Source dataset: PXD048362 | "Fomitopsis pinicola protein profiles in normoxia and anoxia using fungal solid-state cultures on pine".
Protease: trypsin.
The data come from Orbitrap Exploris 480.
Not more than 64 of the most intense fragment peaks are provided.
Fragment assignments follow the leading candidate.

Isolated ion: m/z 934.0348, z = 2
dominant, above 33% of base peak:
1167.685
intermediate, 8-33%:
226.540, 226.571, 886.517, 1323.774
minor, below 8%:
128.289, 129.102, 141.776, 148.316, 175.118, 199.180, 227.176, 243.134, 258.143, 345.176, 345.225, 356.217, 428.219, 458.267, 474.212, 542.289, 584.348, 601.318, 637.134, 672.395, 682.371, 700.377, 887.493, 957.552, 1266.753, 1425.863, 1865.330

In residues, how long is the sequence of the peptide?
The peptide has 19 residues.

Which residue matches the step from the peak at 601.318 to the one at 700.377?
Between the peaks lies a gap of 99.059, matching valine (V), for which the residue mass is 99.068.

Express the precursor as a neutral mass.
Subtract 1.00728 from the m/z and multiply the result by 2: 1866.055 Da.

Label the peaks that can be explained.
175.118 → y1
199.180 → a2
227.176 → b2
243.134 → LE internal
258.143 → TGV internal
345.176 → STGV internal
345.225 → y3
356.217 → b3
584.348 → y12²⁺
601.318 → b6
672.395 → a7
682.371 → b7-H2O
700.377 → b7
886.517 → y9
957.552 → y10
1167.685 → y12
1266.753 → y13
1323.774 → y14

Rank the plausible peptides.
LLESTGVPIAGSQAVVLGR
Probability correct: 99%

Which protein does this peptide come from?
C-1-tetrahydrofolate synthase, cytoplasmic (FOMPIDRAFT_1126251, S8DZW3, Fomitopsis schrenkii), residues 160 to 178.

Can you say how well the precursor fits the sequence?
Using the theoretical m/z of 934.0360, one obtains an error of -1.3 ppm.

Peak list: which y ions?
y1, y3, y9, y10, y12, y13 and y14.

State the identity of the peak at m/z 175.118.
Assignment for m/z 175.118: y1, i.e. the last residue (R), charge 1+.